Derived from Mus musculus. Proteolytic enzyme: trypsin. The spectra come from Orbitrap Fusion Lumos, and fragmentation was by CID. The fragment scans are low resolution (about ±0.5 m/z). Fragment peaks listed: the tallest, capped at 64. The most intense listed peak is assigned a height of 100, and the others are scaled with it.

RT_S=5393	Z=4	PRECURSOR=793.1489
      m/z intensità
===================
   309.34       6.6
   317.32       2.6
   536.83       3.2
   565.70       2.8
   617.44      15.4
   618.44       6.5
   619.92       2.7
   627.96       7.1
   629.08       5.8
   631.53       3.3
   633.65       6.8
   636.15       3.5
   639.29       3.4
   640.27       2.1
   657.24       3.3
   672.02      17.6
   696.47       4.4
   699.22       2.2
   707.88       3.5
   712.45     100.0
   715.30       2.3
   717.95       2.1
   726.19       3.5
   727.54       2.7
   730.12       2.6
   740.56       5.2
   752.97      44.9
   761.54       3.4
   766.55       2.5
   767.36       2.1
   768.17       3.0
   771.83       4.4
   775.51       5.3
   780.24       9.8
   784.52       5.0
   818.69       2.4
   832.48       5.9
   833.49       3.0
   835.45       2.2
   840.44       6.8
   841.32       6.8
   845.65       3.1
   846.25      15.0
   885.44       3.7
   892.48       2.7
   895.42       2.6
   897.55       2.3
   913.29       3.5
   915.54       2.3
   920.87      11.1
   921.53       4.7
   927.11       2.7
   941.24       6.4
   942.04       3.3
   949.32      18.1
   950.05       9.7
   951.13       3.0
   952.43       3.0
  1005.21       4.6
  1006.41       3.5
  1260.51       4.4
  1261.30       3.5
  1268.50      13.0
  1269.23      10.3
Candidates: unidentified